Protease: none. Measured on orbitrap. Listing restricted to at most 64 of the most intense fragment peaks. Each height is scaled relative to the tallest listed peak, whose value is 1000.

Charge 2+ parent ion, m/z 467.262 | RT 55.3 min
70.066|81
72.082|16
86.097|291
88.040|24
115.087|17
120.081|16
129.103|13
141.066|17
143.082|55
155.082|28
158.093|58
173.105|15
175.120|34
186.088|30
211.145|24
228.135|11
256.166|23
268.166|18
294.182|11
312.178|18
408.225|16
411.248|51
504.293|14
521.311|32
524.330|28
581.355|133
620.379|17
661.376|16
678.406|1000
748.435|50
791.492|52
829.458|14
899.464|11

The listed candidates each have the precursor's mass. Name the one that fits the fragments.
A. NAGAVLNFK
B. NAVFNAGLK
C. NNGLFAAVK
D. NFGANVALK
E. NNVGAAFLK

A (NAGAVLNFK). Matched b and y ions: 6 for A, 2 for B, 1 for C, 0 for D and 0 for E.

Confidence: confident
Fragment matches: 72.082 imm(V), 86.097 imm(L/I), 120.081 imm(F), 129.103 y1-H2O, 158.093 a2, 186.088 b2, 228.135 internal GAV, 294.182 y2, 408.225 y3, 521.311 y4, 620.379 y5, 748.435 y7